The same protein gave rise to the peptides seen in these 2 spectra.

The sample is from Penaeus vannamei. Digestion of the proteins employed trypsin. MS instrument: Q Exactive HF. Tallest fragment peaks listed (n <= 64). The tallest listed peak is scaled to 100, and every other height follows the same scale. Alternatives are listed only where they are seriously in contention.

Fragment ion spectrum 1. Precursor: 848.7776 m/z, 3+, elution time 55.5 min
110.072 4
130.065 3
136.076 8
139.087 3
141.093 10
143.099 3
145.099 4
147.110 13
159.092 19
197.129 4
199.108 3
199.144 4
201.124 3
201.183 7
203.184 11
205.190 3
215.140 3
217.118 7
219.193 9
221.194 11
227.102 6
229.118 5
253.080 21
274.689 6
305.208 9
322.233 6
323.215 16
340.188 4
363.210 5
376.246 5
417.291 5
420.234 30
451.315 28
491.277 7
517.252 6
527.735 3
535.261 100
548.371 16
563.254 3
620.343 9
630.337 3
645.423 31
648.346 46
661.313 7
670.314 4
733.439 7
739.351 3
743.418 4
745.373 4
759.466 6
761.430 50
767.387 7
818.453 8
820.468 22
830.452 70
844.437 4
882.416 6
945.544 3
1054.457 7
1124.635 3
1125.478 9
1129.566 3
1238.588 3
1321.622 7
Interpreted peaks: y(1) +K[iTRAQ8plex] (451.315); y(2) +P (548.371); y(2)^2 (274.689); y(3) +P (645.423); y(3)^2 (323.215); y(4) +N (759.466); y(5) +W (945.544); b(1) +[iTRAQ8plex]-A (376.246); b(2) +D (491.277); b(4) +EF (767.387); b(5) +N[Deamidated] (882.416); b(7) +GD (1054.457); b(9) +AL (1238.588); b(10)-H2O (1321.622); immonium W (159.092)
Match: [iTRAQ8plex]-ADEFN[Deamidated]GDALTLFWNPPK[iTRAQ8plex] [99%]

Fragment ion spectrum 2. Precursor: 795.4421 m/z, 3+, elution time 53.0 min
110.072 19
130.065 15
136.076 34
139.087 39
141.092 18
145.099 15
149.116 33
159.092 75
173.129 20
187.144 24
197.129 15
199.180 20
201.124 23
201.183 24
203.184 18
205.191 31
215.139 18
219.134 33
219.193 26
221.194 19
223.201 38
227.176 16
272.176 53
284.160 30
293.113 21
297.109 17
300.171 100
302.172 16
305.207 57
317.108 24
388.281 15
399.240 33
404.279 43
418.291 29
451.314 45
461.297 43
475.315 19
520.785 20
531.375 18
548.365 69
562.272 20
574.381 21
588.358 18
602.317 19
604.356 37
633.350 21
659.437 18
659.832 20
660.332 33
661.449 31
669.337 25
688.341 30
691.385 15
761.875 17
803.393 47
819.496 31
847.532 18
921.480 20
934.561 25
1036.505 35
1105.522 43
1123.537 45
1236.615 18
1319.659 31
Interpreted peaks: y(2) +K[iTRAQ8plex]P (548.365); y(3) +I (661.449); y(4) +W (847.532); y(5) +S (934.561); b(2) +[iTRAQ8plex]-GL (475.315); b(3) +E (604.356); b(4) +S (691.385); b(6) +TE (921.480); b(7) +D (1036.505); b(8) +S (1123.537); b(9) +I (1236.615); b(8)-H2O (1105.522); b(10)-H2O (1319.659); int. SWIK[iTRAQ8plex] (819.496); immonium W (159.092)
Match: [iTRAQ8plex]-GLESTEDSITISWIK[iTRAQ8plex]P [99%]

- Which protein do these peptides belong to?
  Projectin (C7M84_009914, A0A423T5F8).